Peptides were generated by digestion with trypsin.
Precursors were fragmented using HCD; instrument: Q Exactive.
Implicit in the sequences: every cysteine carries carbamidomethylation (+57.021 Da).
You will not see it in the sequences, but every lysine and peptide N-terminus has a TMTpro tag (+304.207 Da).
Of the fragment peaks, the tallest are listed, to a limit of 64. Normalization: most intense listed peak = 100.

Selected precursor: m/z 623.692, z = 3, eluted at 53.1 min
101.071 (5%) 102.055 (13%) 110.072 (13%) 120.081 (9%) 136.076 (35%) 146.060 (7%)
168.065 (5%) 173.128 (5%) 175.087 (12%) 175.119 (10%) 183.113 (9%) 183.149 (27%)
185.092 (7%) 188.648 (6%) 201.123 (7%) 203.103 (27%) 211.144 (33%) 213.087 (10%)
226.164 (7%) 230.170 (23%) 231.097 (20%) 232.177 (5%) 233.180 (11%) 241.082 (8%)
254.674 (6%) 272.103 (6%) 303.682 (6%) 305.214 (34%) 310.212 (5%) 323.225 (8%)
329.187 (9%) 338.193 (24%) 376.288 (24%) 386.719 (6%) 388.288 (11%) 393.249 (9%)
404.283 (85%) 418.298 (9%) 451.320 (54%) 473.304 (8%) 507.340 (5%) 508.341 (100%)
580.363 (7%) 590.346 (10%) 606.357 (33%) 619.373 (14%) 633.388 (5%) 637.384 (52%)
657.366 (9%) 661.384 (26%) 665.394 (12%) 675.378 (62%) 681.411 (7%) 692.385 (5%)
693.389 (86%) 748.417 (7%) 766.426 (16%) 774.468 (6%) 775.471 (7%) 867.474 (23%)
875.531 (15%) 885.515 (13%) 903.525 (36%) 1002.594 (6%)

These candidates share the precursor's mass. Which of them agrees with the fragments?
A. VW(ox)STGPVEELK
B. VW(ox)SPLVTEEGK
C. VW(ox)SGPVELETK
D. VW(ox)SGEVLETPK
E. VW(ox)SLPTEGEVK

Answer B: VW(ox)SPLVTEEGK. Looking at matched b and y ions, we get 5 for A, 12 for B, 6 for C, 5 for D and 6 for E.

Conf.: good, 90%
Interpreted peaks:
451.320	y1
226.164	y1(2+)
508.341	y2
254.674	y2(2+)
637.384	y3
766.426	y4
867.474	y5
404.283	b1
606.357	b2
693.389	b3
903.525	b5
1002.594	b6
619.373	y3-H2O
748.417	y4-H2O
675.378	b3-H2O
885.515	b5-H2O
376.288	a1
665.394	a3
875.531	a5
173.128	int(VT-CO)
183.113	int(VT-H2O)
183.149	int(PL-CO)
185.092	int(SP)
201.123	int(VT)
203.103	int(TE-CO)
211.144	int(PL)
213.087	int(TE-H2O)
231.097	int(TE)
310.212	int(PLV)
102.055	imm. E
305.214	cleaved tag